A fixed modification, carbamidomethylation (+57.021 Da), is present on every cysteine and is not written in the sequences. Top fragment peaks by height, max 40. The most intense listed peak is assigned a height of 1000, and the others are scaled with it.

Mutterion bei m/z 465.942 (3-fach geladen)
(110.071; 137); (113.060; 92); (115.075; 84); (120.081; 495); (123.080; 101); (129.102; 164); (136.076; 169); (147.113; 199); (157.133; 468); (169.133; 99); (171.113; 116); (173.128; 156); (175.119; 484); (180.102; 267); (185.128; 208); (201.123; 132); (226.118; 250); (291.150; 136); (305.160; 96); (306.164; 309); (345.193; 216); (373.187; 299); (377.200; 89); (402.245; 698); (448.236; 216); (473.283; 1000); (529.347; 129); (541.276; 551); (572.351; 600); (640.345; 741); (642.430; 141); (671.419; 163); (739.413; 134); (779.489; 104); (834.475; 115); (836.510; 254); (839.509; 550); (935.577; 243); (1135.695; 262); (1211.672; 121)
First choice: ALPGAFPAVVAGAVR
Est. probability: 99%
PTMs: none; Cleavages seen: 7 of 14; Observed mass: 1394.804 Da
Peak assignments:
(110.071; 137) ?; (113.060; 92) ?; (115.075; 84) ?; (120.081; 495) imm F; (123.080; 101) ?; (129.102; 164) ?; (136.076; 169) ?; (147.113; 199) ?; (157.133; 468) a2; (169.133; 99) ?; (171.113; 116) internal AV; (173.128; 156) ?; (175.119; 484) y1; (180.102; 267) ?; (185.128; 208) b2; (201.123; 132) ?; (226.118; 250) internal PGA; (291.150; 136) ?; (305.160; 96) ?; (306.164; 309) ?; (345.193; 216) ?; (373.187; 299) internal PGAF; (377.200; 89) ?; (402.245; 698) y4; (448.236; 216) ?; (473.283; 1000) y5; (529.347; 129) ?; (541.276; 551) internal PGAFPA; (572.351; 600) y6; (640.345; 741) ?; (642.430; 141) ?; (671.419; 163) y7; (739.413; 134) ?; (779.489; 104) ?; (834.475; 115) ?; (836.510; 254) ?; (839.509; 550) y9; (935.577; 243) ?; (1135.695; 262) ?; (1211.672; 121) ?

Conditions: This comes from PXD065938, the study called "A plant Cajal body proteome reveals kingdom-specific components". Organism: Nicotiana benthamiana. Digest: trypsin. Note that fragments of known charge are reported as if singly charged.